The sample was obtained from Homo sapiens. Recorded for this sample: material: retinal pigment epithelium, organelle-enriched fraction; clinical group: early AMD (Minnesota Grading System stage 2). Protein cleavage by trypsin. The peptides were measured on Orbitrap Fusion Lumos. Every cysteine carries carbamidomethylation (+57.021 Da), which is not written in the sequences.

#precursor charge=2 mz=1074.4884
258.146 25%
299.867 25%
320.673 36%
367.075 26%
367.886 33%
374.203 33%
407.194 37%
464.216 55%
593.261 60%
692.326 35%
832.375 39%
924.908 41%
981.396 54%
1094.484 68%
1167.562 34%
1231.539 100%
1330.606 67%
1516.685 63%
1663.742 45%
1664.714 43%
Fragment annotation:
- 1231.539: y10
- 1094.484: y9
- 1330.606: y11
- 1516.685: y13
- 593.261: y5
- 464.216: y4
- 981.396: y8
- 1663.742: y14
- 924.908: y16++
- 832.375: y14++
- 407.194: y3
- 692.326: y6
- 1167.562: b11
- 258.146: y2-H2O
Possible sequences: {"LGEGQFGEVHLCEVEGMEK": "high, 99%"}
Modifications: only the fixed ones | Chemical formula: C91H142N24O32S2 | Matched intensity: 79% | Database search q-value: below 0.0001 | Source protein: Discoidin domain-containing receptor 2 (DDR2, Q16832) | Protein positions: 569-587 | Observed mass: 2146.962 Da